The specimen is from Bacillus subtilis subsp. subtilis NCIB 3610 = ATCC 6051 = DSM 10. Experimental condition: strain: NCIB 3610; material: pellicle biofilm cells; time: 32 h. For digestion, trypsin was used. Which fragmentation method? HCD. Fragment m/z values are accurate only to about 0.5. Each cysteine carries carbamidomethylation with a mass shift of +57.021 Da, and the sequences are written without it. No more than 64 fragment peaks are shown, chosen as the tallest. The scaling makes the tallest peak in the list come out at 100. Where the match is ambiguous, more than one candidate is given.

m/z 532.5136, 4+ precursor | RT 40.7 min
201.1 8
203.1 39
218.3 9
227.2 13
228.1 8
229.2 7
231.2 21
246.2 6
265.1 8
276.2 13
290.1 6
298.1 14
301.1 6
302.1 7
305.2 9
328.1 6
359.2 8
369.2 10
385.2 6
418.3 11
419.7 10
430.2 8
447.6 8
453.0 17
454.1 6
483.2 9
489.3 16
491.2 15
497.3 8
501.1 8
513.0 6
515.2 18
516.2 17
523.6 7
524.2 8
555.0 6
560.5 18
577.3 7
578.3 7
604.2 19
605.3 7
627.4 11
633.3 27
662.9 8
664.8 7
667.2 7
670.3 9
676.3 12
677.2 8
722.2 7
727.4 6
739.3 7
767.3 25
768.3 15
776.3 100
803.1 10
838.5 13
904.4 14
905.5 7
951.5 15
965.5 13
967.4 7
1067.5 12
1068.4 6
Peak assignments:
* 203.1 = a2
* 231.2 = b2
* 302.1 = b3
* 359.2 = y3-18
* 453.0 = y7^2+
* 491.2 = y4
* 560.5 = y14^3+
* 577.3 = b5
* 604.2 = y5
* 605.3 = y5 M+1
* 627.4 = y10^2+
* 633.3 = y16^3+
* 662.9 = y11^2+
* 676.3 = y17^3+
* 727.4 = y12^2+
* 776.3 = y13^2+
* 904.4 = y7
* 905.5 = y7 M+1
* 1067.5 = y8
* 1068.4 = y8 M+1
Leading candidate: TEAFKPEASVYHYINMAR 0.99
Modified residues: none | Formula: C96H143N25O28S | Mass error: -0.1 ppm | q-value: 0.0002 | Source protein: Uncharacterized protein YcgL (ycgL, P94389) | Residues: 117-134 | Precursor neutral mass: 2126.025 Da